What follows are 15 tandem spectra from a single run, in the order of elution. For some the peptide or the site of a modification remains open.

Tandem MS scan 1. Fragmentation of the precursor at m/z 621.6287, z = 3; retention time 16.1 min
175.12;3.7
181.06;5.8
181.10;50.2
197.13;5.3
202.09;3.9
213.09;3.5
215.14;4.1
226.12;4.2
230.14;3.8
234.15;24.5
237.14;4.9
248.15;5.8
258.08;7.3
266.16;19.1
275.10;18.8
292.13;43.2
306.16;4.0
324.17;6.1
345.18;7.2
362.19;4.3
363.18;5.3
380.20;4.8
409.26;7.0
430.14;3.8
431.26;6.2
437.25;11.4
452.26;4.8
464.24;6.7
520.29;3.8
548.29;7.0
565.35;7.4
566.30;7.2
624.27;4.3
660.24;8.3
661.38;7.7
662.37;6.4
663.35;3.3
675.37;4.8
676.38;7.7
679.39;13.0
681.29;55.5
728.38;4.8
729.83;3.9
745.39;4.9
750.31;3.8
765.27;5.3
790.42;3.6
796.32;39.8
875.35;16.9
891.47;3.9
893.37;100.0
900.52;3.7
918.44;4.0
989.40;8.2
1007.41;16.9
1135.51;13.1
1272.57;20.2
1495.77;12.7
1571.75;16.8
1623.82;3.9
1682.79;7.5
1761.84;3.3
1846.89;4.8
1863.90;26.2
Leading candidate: YQLSVHKNPN(+0.98)GC(+57.02)TESK
Reliability: firm
Molecular formula: C78H123N23O28S; Cleavages seen: 12 of 15; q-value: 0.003
Interpreted peaks: int(PN(+0.98)) at 213.09, y2 at 234.15, int(VH) at 237.14, int(HK) at 266.16, b2-17 at 275.10, b2 at 292.13, int(SVH-18) at 306.16, int(SVH) at 324.17, y3-18 at 345.18, y3 at 363.18, int(HKN) at 380.20, int(PN(+0.98)GC(+57.02)) at 430.14, int(LSVH) at 437.25, int(SVHK) at 452.26, y4 at 464.24, y5 at 624.27, y6 at 681.29, b6 at 728.38, y13^2 at 729.83, y7 at 796.32, y8-18 at 875.35, y8 at 893.37, y9-18 at 989.40, y9 at 1007.41, y10 at 1135.51, y11 at 1272.57, y14 at 1571.75, y15-17 at 1682.79

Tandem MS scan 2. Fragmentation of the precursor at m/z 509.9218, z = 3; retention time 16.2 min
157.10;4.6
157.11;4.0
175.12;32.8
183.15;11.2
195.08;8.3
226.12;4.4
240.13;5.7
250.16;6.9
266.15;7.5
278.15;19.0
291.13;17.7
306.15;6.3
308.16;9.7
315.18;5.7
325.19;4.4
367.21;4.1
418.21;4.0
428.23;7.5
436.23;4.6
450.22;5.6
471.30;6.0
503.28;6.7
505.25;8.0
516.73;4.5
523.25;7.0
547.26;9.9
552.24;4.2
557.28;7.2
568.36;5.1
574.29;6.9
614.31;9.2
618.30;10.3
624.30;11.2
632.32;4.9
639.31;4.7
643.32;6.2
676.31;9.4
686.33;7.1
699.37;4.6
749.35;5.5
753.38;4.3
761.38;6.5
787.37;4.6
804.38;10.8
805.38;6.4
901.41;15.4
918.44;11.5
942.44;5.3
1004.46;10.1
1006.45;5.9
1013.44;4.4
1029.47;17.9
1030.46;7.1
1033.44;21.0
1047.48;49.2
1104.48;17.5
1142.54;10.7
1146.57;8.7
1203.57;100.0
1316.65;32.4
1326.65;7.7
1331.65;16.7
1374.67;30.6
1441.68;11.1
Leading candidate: NPIGVENTEENRR
Reliability: firm
Molecular formula: C61H102N22O24; Cleavages seen: 5 of 12; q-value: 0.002
Interpreted peaks: int(GV) at 157.10, y1-18 at 157.11, y1 at 175.12, b2-17 at 195.08, b3-17 at 308.16, b3 at 325.19, y4-17 at 557.28, y5-17 at 686.33, y6-17 at 787.37, y7-17 at 901.41, y7 at 918.44, y8-18 at 1029.47, y8-17 at 1030.46, y8 at 1047.48, y10 at 1203.57, y11 at 1316.65

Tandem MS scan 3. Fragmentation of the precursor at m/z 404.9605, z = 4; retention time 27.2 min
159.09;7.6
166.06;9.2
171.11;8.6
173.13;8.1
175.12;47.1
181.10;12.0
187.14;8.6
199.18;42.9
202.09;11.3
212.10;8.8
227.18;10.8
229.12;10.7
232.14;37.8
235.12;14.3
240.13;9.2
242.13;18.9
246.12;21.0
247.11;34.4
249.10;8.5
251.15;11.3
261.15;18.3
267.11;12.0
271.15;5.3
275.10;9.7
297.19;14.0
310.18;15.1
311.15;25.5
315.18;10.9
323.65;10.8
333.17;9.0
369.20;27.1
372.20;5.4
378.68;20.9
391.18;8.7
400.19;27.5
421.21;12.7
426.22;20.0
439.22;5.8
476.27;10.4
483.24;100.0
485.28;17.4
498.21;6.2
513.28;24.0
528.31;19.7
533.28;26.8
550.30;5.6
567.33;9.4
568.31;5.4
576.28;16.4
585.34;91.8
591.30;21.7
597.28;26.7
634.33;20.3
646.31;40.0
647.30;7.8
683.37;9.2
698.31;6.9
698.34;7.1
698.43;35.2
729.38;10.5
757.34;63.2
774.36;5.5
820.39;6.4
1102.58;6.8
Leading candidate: IKLDSDGIQYGGHGR at M+1
Reliability: firm
Molecular formula: C69H110N22O23; Cleavages seen: 8 of 14; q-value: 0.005
Interpreted peaks: y1 at 175.12, y2 at 232.14, y5^2 at 242.13, y6^2 at 323.65, y3 at 369.20, y4 at 426.22, y5 at 483.24, y6 at 646.31, b7 at 729.38, y7-17 at 757.34, y7 at 774.36

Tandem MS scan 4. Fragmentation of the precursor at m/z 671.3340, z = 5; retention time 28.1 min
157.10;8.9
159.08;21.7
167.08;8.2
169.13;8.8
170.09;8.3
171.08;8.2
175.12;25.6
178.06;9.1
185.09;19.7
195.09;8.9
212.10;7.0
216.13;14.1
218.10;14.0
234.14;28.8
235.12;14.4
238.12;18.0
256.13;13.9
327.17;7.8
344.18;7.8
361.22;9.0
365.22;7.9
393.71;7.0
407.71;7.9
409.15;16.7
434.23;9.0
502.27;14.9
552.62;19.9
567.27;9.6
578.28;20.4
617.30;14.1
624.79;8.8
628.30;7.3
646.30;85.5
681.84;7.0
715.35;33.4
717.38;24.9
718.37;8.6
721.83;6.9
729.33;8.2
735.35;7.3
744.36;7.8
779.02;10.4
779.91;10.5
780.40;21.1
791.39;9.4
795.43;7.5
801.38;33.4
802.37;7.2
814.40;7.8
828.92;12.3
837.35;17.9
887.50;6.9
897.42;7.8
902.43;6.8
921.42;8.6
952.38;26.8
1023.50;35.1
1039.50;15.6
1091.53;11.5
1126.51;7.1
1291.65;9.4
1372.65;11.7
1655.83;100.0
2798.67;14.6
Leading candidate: SAPSAASAN(+0.98)EKEAAKDPAPPVATVTESKPDAESK
Reliability: good
Molecular formula: C141H230N38O56; Cleavages seen: 10 of 33
Interpreted peaks: b2 at 159.08, y2-18 at 216.13, y2 at 234.14, b3-18 at 238.12, b3 at 256.13, int(APSA) at 327.17, int(APPV) at 365.22, y4 at 434.23, y16^3 at 552.62, y6-18 at 628.30, y6 at 646.30, y13^2 at 681.84, y15^2 at 779.91, y10 at 1091.53, b12-18 at 1126.51, y12 at 1291.65, y16 at 1655.83

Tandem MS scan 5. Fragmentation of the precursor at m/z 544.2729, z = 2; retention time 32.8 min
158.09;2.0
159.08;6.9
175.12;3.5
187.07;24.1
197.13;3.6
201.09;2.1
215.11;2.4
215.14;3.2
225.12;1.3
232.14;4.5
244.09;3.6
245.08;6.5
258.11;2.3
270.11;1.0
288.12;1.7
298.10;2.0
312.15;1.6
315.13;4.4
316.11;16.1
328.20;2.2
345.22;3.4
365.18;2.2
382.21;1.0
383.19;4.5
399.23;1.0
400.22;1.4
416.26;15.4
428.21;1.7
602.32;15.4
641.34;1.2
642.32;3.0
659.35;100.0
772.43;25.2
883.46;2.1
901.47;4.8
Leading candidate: EADIGIQADR
Reliability: firm
Molecular formula: C44H74N14O18; Cleavages seen: 5 of 9; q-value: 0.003
Interpreted peaks: y1-17 at 158.09, int(AD-28) at 159.08, y1 at 175.12, int(AD) at 187.07, b2 at 201.09, a3 at 288.12, b3-18 at 298.10, int(QAD) at 315.13, b3 at 316.11, int(IQAD) at 428.21, y5 at 602.32, y6-18 at 641.34, y6-17 at 642.32, y6 at 659.35, y7 at 772.43

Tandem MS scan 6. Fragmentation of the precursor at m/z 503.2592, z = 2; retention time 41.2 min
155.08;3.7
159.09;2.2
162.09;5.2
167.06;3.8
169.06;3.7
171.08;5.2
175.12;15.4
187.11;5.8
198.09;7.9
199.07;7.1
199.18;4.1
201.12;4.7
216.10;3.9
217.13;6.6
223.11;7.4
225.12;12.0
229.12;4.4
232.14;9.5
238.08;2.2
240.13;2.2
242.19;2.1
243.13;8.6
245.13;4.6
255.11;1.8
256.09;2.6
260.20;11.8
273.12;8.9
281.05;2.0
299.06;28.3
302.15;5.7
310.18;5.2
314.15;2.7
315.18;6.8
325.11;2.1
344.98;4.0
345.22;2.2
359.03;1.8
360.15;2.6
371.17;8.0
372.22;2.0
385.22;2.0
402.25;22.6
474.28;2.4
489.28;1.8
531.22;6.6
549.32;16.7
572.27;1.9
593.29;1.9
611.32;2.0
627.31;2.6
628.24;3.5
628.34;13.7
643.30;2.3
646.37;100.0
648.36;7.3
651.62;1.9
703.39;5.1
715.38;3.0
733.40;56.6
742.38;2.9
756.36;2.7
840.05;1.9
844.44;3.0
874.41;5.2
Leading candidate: SGQSPFGLGR
Reliability: firm
Molecular formula: C43H68N14O14; Cleavages seen: 7 of 9; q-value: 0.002
Interpreted peaks: y1 at 175.12, int(QS-18) at 198.09, int(QS) at 216.10, y2 at 232.14, a3 at 245.13, b3-18 at 255.11, b3-17 at 256.09, b3 at 273.12, int(PFG) at 302.15, y6-17^2 at 315.18, y3 at 345.22, b4 at 360.15, y4-17 at 385.22, y4 at 402.25, y5 at 549.32, y6 at 646.37, y7 at 733.40, b8-18 at 756.36

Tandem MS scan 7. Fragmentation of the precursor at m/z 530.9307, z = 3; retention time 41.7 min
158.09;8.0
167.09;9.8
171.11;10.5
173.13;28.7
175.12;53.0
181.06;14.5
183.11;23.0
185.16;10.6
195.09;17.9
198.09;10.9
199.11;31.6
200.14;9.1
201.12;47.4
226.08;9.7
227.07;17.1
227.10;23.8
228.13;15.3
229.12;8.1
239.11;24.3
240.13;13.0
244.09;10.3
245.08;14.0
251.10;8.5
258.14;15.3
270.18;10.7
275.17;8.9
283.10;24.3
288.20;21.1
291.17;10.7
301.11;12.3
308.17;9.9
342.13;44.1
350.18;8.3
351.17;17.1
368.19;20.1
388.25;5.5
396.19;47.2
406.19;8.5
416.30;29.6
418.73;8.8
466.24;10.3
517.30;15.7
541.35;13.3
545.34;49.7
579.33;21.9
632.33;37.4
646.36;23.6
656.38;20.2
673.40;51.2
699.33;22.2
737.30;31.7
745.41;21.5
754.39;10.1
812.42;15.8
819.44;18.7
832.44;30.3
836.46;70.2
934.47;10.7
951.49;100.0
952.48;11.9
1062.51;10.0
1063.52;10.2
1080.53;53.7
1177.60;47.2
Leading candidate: QN(+0.98)GLPEDYQEKLR
Reliability: good
Molecular formula: C68H107N19O25; Cleavages seen: 11 of 12
Interpreted peaks: y1-17 at 158.09, int(GL) at 171.11, y1 at 175.12, int(PE-28) at 199.11, y3-17^2 at 200.14, b2-18 at 226.08, b2-17 at 227.07, int(PE) at 227.10, int(EK-18) at 240.13, b2 at 244.09, int(ED) at 245.08, int(EK) at 258.14, b3-18 at 283.10, y2 at 288.20, b3 at 301.11, int(PED) at 342.13, b4-18 at 396.19, y3 at 416.30, y6^2 at 418.73, y4 at 545.34, y5-17 at 656.38, y5 at 673.40, b7-18 at 737.30, y6-17 at 819.44, y6 at 836.46, y7-17 at 934.47, y7 at 951.49, y8-18 at 1062.51, y8-18 13C at 1063.52, y8 at 1080.53, y9 at 1177.60

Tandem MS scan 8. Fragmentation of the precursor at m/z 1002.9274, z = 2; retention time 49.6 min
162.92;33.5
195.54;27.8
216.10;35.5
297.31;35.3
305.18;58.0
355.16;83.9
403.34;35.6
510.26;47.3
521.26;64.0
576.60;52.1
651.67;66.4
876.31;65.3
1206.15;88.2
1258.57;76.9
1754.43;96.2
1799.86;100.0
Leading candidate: SQN(+0.98)GVMEFSTGGSSNTDTGK
Reliability: tentative
Interpreted peaks: b2 at 216.10, y3 at 305.18, y5 at 521.26, y13 at 1258.57

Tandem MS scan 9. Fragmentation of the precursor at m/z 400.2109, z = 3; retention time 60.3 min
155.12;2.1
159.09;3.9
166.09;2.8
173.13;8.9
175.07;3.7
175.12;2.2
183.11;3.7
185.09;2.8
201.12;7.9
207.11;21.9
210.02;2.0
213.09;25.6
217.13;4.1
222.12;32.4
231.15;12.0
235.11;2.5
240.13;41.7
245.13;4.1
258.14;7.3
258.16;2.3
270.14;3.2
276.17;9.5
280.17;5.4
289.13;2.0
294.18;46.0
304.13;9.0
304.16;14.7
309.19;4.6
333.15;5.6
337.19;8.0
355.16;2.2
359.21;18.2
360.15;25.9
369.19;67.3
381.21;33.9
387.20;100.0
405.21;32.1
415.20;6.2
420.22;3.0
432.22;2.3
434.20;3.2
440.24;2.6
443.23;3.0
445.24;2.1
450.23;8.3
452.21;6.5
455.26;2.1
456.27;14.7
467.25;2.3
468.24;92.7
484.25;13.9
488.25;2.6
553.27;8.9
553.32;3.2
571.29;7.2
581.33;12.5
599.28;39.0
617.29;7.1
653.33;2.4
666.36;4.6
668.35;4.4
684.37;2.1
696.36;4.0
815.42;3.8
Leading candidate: EKFPDISSFK at M+1
Reliability: firm
Molecular formula: C56H84N12O17; Cleavages seen: 7 of 9; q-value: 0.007
Interpreted peaks: int(IS-28) at 173.13, int(SS) at 175.07, int(IS-18) at 183.11, int(PD-28) at 185.09, int(IS) at 201.12, int(SF-28) at 207.11, int(PD) at 213.09, int(FP-28) at 217.13, int(SF) at 235.11, b2-18 at 240.13, int(FP) at 245.13, b2 at 258.14, y2-18 at 276.17, y2 at 294.18, int(FPD) at 360.15, y3 at 381.21, b3-18 at 387.20, b3 at 405.21, y4-18 at 450.23, y4 at 468.24, b4-18 at 484.25, int(KFPD) at 488.25, y5 at 581.33, b5-18 at 599.28, b5 at 617.29, y6 at 696.36

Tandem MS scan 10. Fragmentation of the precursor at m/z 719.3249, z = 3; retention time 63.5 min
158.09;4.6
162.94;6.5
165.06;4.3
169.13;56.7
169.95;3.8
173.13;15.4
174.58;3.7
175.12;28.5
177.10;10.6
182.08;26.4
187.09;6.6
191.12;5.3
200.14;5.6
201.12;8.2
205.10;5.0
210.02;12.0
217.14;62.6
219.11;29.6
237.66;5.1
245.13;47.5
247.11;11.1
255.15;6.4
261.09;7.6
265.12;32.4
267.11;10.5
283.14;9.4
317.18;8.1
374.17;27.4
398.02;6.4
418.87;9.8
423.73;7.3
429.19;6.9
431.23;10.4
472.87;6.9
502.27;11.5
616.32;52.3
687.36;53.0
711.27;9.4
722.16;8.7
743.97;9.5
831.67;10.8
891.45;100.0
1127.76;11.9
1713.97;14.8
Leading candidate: YMNTNHEDFIGFANAQQR
Reliability: good
Molecular formula: C93H134N28O30S; Cleavages seen: 6 of 17; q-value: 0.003
Interpreted peaks: y1-17 at 158.09, y1 at 175.12, a2 at 267.11, y3 at 431.23, y4 at 502.27, y5 at 616.32, y6 at 687.36, y8 at 891.45

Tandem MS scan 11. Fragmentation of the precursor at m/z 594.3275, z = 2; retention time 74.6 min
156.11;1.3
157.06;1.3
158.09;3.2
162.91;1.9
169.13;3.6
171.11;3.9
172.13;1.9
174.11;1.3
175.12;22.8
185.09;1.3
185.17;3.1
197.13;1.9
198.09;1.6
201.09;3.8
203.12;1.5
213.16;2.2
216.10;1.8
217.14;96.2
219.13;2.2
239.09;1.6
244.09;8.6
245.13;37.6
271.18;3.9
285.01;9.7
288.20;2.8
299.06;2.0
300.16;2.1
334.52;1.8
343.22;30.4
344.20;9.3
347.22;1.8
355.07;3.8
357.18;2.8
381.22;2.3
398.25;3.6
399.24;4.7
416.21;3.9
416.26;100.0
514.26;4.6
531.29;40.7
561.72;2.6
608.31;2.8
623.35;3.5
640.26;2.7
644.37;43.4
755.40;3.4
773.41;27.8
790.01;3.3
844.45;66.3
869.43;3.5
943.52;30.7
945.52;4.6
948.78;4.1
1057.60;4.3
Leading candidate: MLVAELN(+0.98)QLR
Reliability: firm
Molecular formula: C51H90N14O16S; Cleavages seen: 8 of 9; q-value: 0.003
Interpreted peaks: y1-17 at 158.09, int(VA) at 171.11, y1 at 175.12, int(LV-28) at 185.17, int(AE) at 201.09, int(LV) at 213.16, int(N(+0.98)Q-28) at 216.10, a2 at 217.14, int(N(+0.98)Q) at 244.09, b2 at 245.13, y2-17 at 271.18, y2 at 288.20, int(VAE) at 300.16, b3 at 344.20, int(LN(+0.98)Q) at 357.18, y3-18 at 398.25, y3-17 at 399.24, y3 at 416.26, y4-17 at 514.26, y4 at 531.29, y5 at 644.37, y6-18 at 755.40, y6 at 773.41, y7 at 844.45, y8 at 943.52

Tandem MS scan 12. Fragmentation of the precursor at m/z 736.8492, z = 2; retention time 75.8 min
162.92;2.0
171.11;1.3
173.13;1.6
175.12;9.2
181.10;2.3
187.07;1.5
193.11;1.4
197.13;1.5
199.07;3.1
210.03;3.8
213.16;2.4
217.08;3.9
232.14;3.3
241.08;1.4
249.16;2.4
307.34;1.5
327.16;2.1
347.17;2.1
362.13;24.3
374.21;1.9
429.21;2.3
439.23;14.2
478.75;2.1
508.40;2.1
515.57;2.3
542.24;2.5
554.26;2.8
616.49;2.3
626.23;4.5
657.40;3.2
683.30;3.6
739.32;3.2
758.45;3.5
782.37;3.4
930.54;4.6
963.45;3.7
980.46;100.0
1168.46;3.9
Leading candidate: ESYIPTVEDTYR
Reliability: good
Molecular formula: C65H97N15O24; Cleavages seen: 7 of 11
Interpreted peaks: y1 at 175.12, b2-18 at 199.07, b2 at 217.08, b3-18 at 362.13, y3 at 439.23, int(PTVED) at 542.24, y4 at 554.26, y5 at 683.30, y6 at 782.37, y8-17 at 963.45, y8 at 980.46

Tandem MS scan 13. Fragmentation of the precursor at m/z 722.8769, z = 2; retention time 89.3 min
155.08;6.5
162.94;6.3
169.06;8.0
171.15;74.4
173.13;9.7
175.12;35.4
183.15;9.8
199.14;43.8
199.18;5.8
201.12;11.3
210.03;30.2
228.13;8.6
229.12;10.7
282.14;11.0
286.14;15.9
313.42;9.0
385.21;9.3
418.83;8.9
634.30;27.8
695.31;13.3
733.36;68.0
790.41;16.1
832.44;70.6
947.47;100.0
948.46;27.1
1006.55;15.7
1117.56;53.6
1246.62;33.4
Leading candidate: VVEAVALM(+15.99)ETNPR
Reliability: tentative
Interpreted peaks: a2 at 171.15, y1 at 175.12, b2 at 199.14, int(VE-28) at 201.12, int(VE) at 229.12, y8 at 947.47, y10 at 1117.56, y11 at 1246.62

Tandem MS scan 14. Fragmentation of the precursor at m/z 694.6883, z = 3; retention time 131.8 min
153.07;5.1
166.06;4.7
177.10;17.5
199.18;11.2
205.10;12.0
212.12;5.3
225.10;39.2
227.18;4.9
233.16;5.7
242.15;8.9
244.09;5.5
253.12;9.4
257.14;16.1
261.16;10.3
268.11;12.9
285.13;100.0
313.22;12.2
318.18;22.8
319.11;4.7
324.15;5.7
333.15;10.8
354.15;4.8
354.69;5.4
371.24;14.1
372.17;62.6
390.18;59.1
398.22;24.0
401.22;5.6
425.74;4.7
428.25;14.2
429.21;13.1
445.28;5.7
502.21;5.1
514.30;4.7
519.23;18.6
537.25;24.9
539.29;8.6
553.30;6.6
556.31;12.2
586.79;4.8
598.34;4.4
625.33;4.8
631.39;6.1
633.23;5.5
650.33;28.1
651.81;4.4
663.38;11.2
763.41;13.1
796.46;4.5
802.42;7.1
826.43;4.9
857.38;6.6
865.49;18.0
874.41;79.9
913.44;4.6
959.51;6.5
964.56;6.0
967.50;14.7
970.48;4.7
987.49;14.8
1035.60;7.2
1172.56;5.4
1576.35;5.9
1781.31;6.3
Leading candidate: KLADQC(+57.02)TGLQGFLIFHSF
Reliability: firm
Molecular formula: C96H144N24O26S; Cleavages seen: 12 of 17; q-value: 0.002
Interpreted peaks: int(GF-28) at 177.10, int(LI-28) at 199.18, int(GF) at 205.10, int(HS) at 225.10, int(LI) at 227.18, int(FL-28) at 233.16, int(LQ) at 242.15, int(DQ) at 244.09, y2 at 253.12, int(FH-28) at 257.14, int(FL) at 261.16, int(FH) at 285.13, b3 at 313.22, int(GFL) at 318.18, int(C(+57.02)TG) at 319.11, int(QGF) at 333.15, y3-18 at 372.17, y3 at 390.18, int(IFH) at 398.22, b4 at 428.25, y4-18 at 519.23, y4 at 537.25, b5-17 at 539.29, b5 at 556.31, b11^2 at 586.79, y5 at 650.33, b12-17^2 at 651.81, y6 at 763.41, b8-17 at 857.38, b8 at 874.41, y8 at 967.50, b9-17 at 970.48, b9 at 987.49, b11 at 1172.56

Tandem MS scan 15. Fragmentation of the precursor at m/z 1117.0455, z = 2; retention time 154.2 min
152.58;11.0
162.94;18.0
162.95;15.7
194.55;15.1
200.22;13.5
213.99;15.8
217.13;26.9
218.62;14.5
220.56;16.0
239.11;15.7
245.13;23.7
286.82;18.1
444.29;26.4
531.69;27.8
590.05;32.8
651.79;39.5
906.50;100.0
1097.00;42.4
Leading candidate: PFSELYFNVDN(+0.98)GYLEGLVR
Reliability: tentative
Interpreted peaks: a2 at 217.13, b2 at 245.13, y4 at 444.29, y8 at 906.50

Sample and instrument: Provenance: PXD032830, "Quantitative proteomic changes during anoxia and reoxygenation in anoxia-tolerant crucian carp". Experimental condition: organism: Carassius carassius. Proteins were proteolysed with trypsin. Instrument for these spectra: Q Exactive.